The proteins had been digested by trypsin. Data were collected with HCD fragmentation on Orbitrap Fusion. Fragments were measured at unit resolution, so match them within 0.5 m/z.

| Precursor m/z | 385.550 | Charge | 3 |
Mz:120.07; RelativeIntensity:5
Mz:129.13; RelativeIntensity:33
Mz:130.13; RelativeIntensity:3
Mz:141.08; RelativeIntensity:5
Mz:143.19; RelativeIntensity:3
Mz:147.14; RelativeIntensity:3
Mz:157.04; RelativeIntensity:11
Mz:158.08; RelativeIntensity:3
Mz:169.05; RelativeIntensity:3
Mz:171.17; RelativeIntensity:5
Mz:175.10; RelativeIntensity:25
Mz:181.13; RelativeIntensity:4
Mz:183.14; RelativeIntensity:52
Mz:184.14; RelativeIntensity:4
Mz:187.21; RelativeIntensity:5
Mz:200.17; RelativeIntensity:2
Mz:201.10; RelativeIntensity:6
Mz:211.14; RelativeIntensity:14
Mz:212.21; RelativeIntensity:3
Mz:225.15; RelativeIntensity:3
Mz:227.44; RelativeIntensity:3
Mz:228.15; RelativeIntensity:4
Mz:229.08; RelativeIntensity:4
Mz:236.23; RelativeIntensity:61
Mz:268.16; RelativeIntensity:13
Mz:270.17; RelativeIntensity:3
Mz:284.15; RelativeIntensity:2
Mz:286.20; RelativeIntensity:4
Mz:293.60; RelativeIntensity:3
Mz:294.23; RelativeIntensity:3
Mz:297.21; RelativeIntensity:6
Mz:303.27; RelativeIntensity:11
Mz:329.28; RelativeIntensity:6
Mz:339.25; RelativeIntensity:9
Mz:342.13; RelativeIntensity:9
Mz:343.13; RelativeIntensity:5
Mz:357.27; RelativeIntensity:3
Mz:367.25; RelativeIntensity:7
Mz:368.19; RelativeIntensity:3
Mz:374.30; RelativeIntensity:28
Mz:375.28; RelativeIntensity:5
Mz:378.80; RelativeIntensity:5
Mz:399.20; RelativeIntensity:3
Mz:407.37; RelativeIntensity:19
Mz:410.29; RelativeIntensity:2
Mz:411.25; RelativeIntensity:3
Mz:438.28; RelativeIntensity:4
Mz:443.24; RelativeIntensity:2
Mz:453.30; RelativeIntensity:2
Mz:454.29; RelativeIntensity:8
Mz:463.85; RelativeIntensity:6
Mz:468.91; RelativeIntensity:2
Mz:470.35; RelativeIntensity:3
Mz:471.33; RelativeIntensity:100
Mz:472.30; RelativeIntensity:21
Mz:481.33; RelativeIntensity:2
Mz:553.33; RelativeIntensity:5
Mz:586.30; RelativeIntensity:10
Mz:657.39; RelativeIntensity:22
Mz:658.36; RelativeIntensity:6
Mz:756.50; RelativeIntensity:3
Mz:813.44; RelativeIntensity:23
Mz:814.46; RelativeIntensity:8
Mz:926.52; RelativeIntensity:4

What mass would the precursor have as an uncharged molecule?
The m/z less the proton mass (1.00728), all multiplied by 3, is 1153.628 Da.

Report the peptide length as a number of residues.
11 residues in total.

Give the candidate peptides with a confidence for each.
MPIGVADPAKR, 99%

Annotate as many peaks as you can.
157.04 y_1-H2O+
175.10 y_1+
201.10 a_2+
211.14 b_2-H2O+
236.23 y_4++
286.20 y_2-NH3+
303.27 y_2+
329.28 y_6++
342.13 b_3+ or y_10+++
357.27 y_3-NH3+
374.30 y_3+
375.28 y_3+ isotope
378.80 y_7++
399.20 b_4+
407.37 y_8++
453.30 y_4-H2O+
454.29 y_4-NH3+
463.85 y_9++
471.33 y_4+
472.30 y_4+ isotope
586.30 y_5+
657.39 y_6+
658.36 y_6+ isotope
756.50 y_7+
813.44 y_8+
814.46 y_8+ isotope
926.52 y_9+

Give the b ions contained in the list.
b4.